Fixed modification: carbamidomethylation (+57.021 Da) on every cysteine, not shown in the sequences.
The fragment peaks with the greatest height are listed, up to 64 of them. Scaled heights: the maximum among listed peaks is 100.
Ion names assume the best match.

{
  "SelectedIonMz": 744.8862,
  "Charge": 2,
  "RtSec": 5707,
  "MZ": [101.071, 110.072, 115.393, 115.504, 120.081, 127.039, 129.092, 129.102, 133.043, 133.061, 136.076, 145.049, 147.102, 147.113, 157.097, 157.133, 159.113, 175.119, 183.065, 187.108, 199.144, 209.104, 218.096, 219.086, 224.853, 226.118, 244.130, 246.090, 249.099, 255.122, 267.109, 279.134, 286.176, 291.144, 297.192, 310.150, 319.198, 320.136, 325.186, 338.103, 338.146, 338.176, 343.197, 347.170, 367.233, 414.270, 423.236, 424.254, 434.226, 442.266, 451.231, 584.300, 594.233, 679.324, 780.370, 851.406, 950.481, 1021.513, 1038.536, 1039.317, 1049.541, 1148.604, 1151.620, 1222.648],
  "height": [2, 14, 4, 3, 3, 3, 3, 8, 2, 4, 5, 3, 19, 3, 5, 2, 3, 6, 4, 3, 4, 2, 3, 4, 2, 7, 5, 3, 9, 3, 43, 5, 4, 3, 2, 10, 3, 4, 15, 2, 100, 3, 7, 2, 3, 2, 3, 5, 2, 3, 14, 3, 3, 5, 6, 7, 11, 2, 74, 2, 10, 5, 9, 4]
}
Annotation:
175.119	y1 +R
1038.536	y10
1151.620	y11 +I
1222.648	y12 +A
267.109	b2 +(+42.01)-SH
338.146	b3 +A
451.231	b4 +I
1021.513	y10-NH3
249.099	b2-H2O
320.136	b3-H2O
310.150	a3
423.236	a4
209.104	int HA
226.118	int AAT-H2O
244.130	int AAT
110.072	immonium H
120.081	immonium F
136.076	immonium Y
Peptide matches: {"(+42.01)-SHAIPAATGGFVYR": 0.90}
PTMs: acetylation on the N-terminus
Chemical formula: C68H101N19O19
Error: +3.8 ppm
Matched intensity: 61%
Backbone bonds with an ion: 4 of 13

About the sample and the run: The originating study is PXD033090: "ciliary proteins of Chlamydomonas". The origin of the sample is Chlamydomonas reinhardtii. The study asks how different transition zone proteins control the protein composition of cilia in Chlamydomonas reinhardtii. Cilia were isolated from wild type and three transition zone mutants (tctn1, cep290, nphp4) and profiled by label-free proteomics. Recorded for this sample: strain: 21gr (CC-1690, mt+); genotype: wild type; material: cilia. Peptides were generated by digestion with trypsin. For these measurements the instrument was Q Exactive HF and fragmentation was done by HCD.